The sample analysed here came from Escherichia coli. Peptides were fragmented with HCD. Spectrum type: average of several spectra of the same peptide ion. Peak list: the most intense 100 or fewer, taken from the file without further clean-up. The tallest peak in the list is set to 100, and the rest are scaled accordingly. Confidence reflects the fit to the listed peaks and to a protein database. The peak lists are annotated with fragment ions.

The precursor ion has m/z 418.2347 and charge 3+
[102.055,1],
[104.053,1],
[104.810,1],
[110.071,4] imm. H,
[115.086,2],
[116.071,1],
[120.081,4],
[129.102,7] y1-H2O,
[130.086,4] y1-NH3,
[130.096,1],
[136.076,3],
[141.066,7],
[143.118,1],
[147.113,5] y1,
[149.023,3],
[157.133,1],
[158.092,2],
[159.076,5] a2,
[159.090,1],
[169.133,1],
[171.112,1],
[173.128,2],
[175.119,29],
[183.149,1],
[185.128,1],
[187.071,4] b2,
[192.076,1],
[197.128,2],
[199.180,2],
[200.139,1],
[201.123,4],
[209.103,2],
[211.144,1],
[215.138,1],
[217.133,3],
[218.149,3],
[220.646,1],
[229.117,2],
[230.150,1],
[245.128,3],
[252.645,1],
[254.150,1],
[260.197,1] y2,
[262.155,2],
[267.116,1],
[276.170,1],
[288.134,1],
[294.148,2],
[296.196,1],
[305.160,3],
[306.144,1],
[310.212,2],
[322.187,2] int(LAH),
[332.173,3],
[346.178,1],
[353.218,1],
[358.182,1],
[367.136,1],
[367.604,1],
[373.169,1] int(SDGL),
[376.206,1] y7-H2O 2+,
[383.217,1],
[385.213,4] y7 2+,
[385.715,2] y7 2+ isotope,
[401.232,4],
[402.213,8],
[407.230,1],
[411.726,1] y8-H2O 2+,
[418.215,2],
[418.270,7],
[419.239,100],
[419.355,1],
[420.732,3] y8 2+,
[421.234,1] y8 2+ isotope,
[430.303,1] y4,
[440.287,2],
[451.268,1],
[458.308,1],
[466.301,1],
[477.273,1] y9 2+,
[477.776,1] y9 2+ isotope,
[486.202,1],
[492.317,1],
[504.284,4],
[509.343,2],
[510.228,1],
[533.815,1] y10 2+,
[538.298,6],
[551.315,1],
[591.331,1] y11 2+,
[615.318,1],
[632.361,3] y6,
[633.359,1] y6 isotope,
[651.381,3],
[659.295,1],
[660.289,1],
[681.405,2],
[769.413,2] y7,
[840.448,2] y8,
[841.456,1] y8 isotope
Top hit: ADLLAHSDGLIK
How sure: almost certain, 99%
Modifications: none | Monoisotopic mass: 1251.6823 Da | Matched intensity: 18% | Cleavages seen: 9 of 11 | Protein: Glutaredoxin 2 (grxB, P0AC59) | Location: 134-145 | Order not fixed by the main ion series: S7-D8, G9-L10